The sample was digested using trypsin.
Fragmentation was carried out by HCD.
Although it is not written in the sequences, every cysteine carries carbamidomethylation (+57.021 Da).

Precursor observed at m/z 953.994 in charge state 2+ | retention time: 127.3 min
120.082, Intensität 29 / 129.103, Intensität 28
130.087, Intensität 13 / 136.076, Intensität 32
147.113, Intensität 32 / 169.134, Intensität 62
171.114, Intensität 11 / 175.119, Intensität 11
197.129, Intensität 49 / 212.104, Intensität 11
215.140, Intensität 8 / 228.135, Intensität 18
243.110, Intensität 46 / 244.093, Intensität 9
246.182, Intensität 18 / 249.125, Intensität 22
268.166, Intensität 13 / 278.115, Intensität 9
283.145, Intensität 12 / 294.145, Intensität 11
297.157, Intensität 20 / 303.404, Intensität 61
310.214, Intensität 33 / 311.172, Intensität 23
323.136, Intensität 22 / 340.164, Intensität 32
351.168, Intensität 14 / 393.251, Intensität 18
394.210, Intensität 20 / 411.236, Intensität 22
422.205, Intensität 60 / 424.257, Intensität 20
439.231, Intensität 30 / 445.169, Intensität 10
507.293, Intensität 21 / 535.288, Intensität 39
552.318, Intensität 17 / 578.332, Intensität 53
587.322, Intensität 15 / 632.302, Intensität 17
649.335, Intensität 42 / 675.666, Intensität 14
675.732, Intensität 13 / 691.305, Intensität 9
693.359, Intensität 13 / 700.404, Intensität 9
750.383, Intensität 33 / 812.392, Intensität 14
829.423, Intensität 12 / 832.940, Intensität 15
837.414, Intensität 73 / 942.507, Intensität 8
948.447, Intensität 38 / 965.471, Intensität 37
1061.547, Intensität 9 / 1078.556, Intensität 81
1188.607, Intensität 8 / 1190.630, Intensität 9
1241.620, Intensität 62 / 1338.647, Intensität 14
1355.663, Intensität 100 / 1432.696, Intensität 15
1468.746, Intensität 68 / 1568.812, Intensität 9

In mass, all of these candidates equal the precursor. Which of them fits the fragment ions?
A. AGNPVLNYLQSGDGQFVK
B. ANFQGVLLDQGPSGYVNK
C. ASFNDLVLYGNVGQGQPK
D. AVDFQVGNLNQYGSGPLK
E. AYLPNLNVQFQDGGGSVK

Result: A, AGNPVLNYLQSGDGQFVK. b and y ions matched to peaks: 19 for A, 1 for B, 1 for C, 3 for D and 2 for E.

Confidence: very strong
Peaks accounted for: 120.08 F immonium, 129.10 y1-H2O, 130.09 y1-NH3, 136.08 Y immonium, 147.11 y1, 169.13 internal-PV-CO, 197.13 internal-PV, 212.10 internal-NP, 228.14 internal-LN, 243.11 b3, 246.18 y2, 278.12 internal-NY, 310.21 internal-PVL, 311.17 internal-NPV, 323.14 b4-NH3, 340.16 b4, 393.25 y3, 411.24 a5, 422.21 b5-NH3, 424.26 internal-NPVL, 439.23 b5, 535.29 b6-NH3, 552.32 b6, 578.33 y5, 587.32 internal-PVLNY, 649.34 b7-NH3, 693.36 y6, 700.40 internal-PVLNYL, 750.38 y7, 812.39 b8-NH3, 829.42 b8, 832.94 y15++, 837.41 y8, 942.51 b9, 948.45 y9-NH3, 965.47 y9, 1078.56 y10, 1241.62 y11, 1338.65 y12-NH3, 1355.66 y12, 1468.75 y13